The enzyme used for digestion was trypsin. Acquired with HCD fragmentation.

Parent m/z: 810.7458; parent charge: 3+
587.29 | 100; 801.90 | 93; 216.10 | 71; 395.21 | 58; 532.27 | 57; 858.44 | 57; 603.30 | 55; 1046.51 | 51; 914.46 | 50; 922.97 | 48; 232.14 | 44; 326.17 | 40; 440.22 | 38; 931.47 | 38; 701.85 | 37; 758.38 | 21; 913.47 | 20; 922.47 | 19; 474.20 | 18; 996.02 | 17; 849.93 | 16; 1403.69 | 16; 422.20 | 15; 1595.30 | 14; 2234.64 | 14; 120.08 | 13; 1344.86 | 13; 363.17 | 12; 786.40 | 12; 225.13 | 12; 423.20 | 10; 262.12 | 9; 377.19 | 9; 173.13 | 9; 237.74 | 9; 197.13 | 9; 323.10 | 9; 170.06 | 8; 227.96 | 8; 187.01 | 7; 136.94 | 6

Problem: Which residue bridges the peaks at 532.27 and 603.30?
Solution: They sit 71.03 apart, and that matches alanine (A) (residue mass 71.04).

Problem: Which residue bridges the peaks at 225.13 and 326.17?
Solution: The spacing comes out at 101.04. That corresponds to threonine (T), residue mass 101.05.

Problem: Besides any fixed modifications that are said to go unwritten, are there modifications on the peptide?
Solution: Yep: cyclisation to pyroglutamate on the N-terminus.

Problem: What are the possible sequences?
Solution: [Gln->pyro-Glu]-QITNFQLSIENLDQSLAHYGR (99%)

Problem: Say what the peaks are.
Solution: 587.29 b5, 801.90 y14^2, 216.10 TN internal, 395.21 y3, 532.27 y4, 858.44 y15^2, 603.30 y5, 1046.51 y9, 914.46 y8-NH3, 232.14 y2, 326.17 b3, 440.22 b4, 931.47 y8, 701.85 y12^2, 758.38 y13^2, 913.47 y8-H2O, 922.47 y16^2, 996.02 y17^2, 849.93 y15-NH3^2, 422.20 b4-H2O, 120.08 imm. F, 363.17 TNF internal, 786.40 y7-NH3, 225.13 b2, 423.20 b4-NH3, 262.12 NF internal, 197.13 a2

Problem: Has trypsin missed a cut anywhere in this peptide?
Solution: No missed sites.

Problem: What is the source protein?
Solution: Proto-oncogene vav (VAV1, P15498), residues 382 to 402.

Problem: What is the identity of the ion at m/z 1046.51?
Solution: The identity of the m/z 1046.51 peak is y9: the last 9 residues (DQSLAHYGR), charge 1+.